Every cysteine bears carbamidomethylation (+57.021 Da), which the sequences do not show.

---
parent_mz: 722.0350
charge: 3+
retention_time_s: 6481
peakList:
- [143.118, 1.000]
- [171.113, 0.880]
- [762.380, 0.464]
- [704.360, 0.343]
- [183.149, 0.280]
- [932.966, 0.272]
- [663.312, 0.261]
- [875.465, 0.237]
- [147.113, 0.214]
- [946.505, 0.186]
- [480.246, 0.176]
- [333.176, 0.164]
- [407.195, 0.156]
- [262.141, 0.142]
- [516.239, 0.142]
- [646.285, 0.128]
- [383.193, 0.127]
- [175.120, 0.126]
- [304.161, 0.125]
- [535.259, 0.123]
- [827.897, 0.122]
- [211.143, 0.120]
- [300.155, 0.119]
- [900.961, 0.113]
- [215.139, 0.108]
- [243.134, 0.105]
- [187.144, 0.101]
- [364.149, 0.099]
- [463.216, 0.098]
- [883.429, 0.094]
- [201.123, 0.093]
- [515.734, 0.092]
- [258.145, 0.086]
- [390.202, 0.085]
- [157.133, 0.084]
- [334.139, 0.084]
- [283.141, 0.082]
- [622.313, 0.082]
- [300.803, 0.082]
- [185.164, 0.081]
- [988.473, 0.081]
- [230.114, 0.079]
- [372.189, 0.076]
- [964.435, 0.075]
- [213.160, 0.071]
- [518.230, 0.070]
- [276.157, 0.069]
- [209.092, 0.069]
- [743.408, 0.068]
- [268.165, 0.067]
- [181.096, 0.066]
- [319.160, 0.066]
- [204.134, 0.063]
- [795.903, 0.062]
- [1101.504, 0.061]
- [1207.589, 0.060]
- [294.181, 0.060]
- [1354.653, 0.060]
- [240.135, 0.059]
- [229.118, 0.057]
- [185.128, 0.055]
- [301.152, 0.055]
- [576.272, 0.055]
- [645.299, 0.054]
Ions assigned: y1 147.113; y2 276.157; y3 407.195; y4 535.259; y5 663.312; y6 762.380; y7 875.465; y8 946.505; y10 1207.589; y11 1354.653; y14++ 827.897; y16++ 932.966; y16+++ 622.313; b2 171.113; b3 300.155; y2-H2O 258.145; y4-NH3 518.230; y5-H2O 645.299; y5-NH3 646.285; y14-CH4SO++ 795.903; a2 143.118; int(AL-CO) 157.133; int(PL-CO) 183.149; int(AL) 185.128; int(LV-CO) 185.164; int(VE-CO) 201.123; int(PL) 211.143; int(LV) 213.160; int(VE) 229.118; int(PLG) 268.165; int(GDK) 301.152; int(PLGD) 383.193
Likeliest peptide: AVEPLGDKFNM(ox)ALVQQMEK
Estimated confidence: 0.90
Explained intensity: 64% | Bonds covered: 13 of 18 | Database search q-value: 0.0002 | Protein match: Apolipoprotein A-IV (Apoa4, P02651) | Organism: Rattus norvegicus | Neutral mass: 2163.083 Da | Order not shown by the fragments: A1-V2, P4-L5, G6-K8, N10-M11

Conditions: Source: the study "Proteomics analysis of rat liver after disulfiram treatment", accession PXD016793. The sample under study is from Rattus norvegicus. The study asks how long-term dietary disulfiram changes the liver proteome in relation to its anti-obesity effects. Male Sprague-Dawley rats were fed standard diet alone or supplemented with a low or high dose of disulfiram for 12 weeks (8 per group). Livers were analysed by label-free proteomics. Sample details: strain: Sprague-Dawley; material: liver; treatment: none (standard diet alone); dose: 0 mg/kg body weight; medium: standard diet; time: 12 weeks. Proteins were digested with trypsin. Instrument and fragmentation method: Q Exactive, HCD.